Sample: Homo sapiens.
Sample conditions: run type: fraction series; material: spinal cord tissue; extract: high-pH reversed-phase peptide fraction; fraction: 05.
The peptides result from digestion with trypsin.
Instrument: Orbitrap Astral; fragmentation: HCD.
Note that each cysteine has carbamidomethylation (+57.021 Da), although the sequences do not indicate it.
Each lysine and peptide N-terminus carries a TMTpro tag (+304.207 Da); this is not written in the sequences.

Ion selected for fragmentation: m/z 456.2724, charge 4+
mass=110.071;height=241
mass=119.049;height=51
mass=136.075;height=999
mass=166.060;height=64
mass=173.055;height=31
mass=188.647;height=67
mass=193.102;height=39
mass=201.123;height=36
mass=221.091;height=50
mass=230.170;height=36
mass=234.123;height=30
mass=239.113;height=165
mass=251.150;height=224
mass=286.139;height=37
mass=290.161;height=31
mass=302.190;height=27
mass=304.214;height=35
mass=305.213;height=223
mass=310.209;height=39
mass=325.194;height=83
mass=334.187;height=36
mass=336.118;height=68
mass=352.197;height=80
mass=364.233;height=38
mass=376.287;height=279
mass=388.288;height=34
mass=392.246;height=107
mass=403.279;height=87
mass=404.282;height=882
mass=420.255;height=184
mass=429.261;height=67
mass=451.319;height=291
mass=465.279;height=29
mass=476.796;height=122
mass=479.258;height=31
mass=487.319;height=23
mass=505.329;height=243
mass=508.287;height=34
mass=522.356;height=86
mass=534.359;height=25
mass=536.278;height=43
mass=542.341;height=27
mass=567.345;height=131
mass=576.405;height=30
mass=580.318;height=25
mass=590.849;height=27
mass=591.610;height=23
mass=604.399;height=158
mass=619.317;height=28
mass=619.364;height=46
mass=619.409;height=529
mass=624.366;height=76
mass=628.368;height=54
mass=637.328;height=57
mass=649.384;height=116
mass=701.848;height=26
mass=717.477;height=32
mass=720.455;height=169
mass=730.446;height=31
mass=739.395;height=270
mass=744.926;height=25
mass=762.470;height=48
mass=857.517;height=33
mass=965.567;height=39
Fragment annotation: y1 +K 451.319 | y2 +A 522.356 | y3 +P 619.409 | y3^2 310.209 | y4 +T 720.455 | y5 +H 857.517 | y5^2 429.261 | y7^2 +II 542.341 | y9^2 +GD 628.368 | b1 +V 404.282 | b2 +Y 567.345 | b3 +G 624.366 | b4 +D 739.395 | b6 +II 965.567 | y2-NH3 505.329 | y5-H2O^2 420.255 | y6-H2O^2 476.796 | y8-H2O^2 590.849 | y9-H2O^2 619.364 | a1 376.287 | int(GD) 173.055 | int(YG) 221.091 | int(HT) 239.113 | int(IH) 251.150 | int(GDI) 286.139 | int(IHT-H2O) 334.187 | int(YGD) 336.118 | int(IHT) 352.197 | int(IIH) 364.233 | int(IIHT) 465.279 | int(DIIH) 479.258 | immonium H 110.071 | immonium Y 136.075 | intact tag 305.213
Best hit: VYGDIIHTPAK
How sure: 99%
PTMs: only the fixed ones | Formula: C72[13C]14H138N16[15N]4O22 | Calculated monoisotopic mass: 1821.0646 Da | Precursor error: -2.2 ppm | Explained intensity: 80% | Cleavages seen: 9 of 10 | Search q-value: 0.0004 | Protein match: Succinate-semialdehyde dehydrogenase, mitochondrial (ALDH5A1, P51649) | Position in protein: 174-184